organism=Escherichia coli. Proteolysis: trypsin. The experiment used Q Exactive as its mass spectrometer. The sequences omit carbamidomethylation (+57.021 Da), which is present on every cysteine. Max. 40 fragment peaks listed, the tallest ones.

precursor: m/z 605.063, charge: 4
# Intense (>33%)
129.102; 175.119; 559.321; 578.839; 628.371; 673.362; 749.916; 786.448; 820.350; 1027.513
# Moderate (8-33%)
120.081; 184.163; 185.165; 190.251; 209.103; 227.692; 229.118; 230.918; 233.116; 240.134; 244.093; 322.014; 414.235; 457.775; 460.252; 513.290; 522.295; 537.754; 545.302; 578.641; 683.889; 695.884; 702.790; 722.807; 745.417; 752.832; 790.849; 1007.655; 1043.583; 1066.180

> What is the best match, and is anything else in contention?
GKDLGSM(ox)DVNEVIEKLQQEIR - 99%

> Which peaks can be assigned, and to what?
y1 175.12, y4 545.30, y5 673.36, y6 786.45, y7^2 457.78, y8 1043.58, y8^2 522.30, y9^2 578.84, y10^2 628.37, y12^2 749.92, b4 414.24, b8 820.35, y8-H2O^2 513.29, y11-H2O^2 683.89, int DL 229.12, int NE 244.09